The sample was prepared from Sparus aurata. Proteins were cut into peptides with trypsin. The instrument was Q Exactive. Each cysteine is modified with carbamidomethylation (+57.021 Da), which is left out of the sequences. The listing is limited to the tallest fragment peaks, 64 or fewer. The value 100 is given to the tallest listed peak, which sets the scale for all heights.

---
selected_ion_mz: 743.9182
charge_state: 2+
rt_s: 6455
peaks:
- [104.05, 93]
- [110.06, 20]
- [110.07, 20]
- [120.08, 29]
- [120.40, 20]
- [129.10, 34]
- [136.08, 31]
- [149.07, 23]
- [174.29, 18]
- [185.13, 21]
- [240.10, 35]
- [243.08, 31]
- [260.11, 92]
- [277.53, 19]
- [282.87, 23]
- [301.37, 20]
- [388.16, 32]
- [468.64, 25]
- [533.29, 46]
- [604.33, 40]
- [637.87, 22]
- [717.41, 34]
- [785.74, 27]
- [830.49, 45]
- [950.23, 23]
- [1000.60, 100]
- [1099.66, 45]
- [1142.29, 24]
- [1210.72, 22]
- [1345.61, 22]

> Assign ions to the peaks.
533.29 [y5+], 604.33 [y6+ +A], 717.41 [y7+ +L], 830.49 [y8+ +L], 1000.60 [y10+ +GI], 1099.66 [y11+ +V], 260.11 [b2+ +MQ], 388.16 [b3+ +Q], 129.10 [y1-H2O+], 243.08 [b2-NH3+], 185.13 [internal LA], 104.05 [imm. M]

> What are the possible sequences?
MQQVGILLAGTLDK, probability 99%

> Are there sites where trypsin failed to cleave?
No missed sites.

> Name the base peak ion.
m/z 1000.60 is labelled y10+, which refers to the last 10 residues (GILLAGTLDK), charge 1+.